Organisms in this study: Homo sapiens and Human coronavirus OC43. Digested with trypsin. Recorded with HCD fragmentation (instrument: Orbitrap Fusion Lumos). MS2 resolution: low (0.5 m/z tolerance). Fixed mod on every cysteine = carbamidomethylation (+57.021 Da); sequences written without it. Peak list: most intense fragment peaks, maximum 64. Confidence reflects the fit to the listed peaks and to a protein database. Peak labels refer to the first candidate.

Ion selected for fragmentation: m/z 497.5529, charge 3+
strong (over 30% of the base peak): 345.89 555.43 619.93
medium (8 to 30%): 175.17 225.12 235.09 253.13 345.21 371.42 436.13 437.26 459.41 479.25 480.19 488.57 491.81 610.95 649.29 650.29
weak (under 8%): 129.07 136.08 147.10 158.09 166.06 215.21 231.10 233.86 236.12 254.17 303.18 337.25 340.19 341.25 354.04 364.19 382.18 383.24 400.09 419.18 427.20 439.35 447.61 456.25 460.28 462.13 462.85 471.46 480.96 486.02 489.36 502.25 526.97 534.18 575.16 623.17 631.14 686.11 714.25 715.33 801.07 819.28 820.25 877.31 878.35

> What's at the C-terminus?
R, arginine.

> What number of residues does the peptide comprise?
Residue count: 12.

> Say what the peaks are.
175.17: y(1) +R, 371.42: y(3) +PV, 345.89: y(5)++ +YR, 526.97: y(8)++ +SCD, 555.43: y(9)++ +G, 619.93: y(10)++ +E, 459.41: y(11)+++ +H, 253.13: b(2) +DH, 382.18: b(3) +E, 686.11: b(6) +GSC, 610.95: y(10)-H2O++, 235.09: b(2)-H2O, 364.19: b(3)-H2O, 225.12: a(2), 491.81: precursor-H2O+++, 136.08: Imm-Y

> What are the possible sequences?
DHEGSCDYRPVR (prob. 98%)

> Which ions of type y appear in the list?
y1, y3, y5, y8, y9, y10 and y11.

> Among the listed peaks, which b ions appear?
b2, b3 and b6.

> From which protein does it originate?
E3 ubiquitin-protein ligase TRAF7 (TRAF7, Q6Q0C0, Homo sapiens), residues 221 to 232.